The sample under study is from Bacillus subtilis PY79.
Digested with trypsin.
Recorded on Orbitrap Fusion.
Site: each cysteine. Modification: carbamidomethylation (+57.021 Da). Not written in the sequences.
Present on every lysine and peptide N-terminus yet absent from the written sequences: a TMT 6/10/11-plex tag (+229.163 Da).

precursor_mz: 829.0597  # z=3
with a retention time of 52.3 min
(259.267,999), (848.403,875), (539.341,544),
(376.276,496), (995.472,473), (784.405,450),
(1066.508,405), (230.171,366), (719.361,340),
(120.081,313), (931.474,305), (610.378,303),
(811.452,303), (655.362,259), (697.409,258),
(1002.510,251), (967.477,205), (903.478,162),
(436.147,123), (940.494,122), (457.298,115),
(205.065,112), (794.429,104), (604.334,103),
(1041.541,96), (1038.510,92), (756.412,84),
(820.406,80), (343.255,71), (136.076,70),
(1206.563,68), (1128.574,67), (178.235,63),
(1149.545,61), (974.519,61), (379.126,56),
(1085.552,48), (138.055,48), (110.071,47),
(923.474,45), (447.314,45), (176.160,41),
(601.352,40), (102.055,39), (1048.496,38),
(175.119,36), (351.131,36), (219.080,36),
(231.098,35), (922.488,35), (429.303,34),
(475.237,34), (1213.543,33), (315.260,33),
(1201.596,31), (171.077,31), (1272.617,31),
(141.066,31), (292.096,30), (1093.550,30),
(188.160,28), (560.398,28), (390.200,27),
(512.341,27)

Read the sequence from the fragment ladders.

The precursor m/z of 829.0597 at charge 3+ translates to a neutral mass of 2484.157 Da.

Here is the y series, read from the C-terminus and starting from water plus a proton (19.018):
y1 376.276: +357.258 = K(+229.16)
y2 539.341: +163.065 = Y
y3 610.378: +71.037 = A
y4 697.409: +87.031 = S
y5 811.452: +114.043 = N
y6 940.494: +129.042 = E
y7 1041.541: +101.047 = T
y8 1128.574: +87.033 = S
From the final y ion to the full peptide (MH+): 1356.59 = an open gap

b ladder, read from the N-terminal end, beginning with a proton (1.007):
b1 343.255: +342.248 = L/I with the terminal +229.16
b2 457.298: +114.043 = N
b3 604.334: +147.036 = M(+15.99)
b4 719.361: +115.027 = D
b5 848.403: +129.042 = E
b6 995.472: +147.069 = F
b7 1066.508: +71.036 = A
b8 1213.543: +147.035 = M(+15.99)

Between the cleavages of b 1213.543 and y 1128.574, by the precursor mass: 144.05 = maybe G + S; order not shown

Result: LNM(+15.99)DEFAM(+15.99)<gap 144.05>STENSAYK, incomplete where a mass is shown. Leu and Ile weigh the same, so both are written L.

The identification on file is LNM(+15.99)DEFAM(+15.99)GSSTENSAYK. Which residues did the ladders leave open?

Gap 144.05 -> GS (144.053)
Whole peptide: calculated 2484.155 Da, measured 2484.157.

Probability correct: 99%
Fragment matches:
- 376.276: y1
- 539.341: y2
- 610.378: y3
- 697.409: y4
- 811.452: y5
- 940.494: y6
- 1041.541: y7
- 1128.574: y8
- 343.255: b1
- 457.298: b2
- 604.334: b3
- 719.361: b4
- 848.403: b5
- 995.472: b6
- 1066.508: b7
- 1213.543: b8
- 794.429: y5-NH3
- 922.488: y6-H2O
- 923.474: y6-NH3
- 655.362: b4-CH4SO
- 784.405: b5-CH4SO
- 931.474: b6-CH4SO
- 1002.510: b7-CH4SO
- 1048.496: b7-H2O
- 1149.545: b8-CH4SO
- 1206.563: b9-CH4SO
- 315.260: a1
- 429.303: a2
- 820.406: a5
- 967.477: a6
- 1038.510: a7
- 205.065: internal-M(+15.99)G
- 219.080: internal-AM(+15.99)
- 231.098: internal-TE
- 292.096: internal-M(+15.99)GS
- 379.126: internal-M(+15.99)GSS
- 102.055: imm(E)
- 120.081: imm(F)
- 136.076: imm(Y)
- 230.171: cleaved tag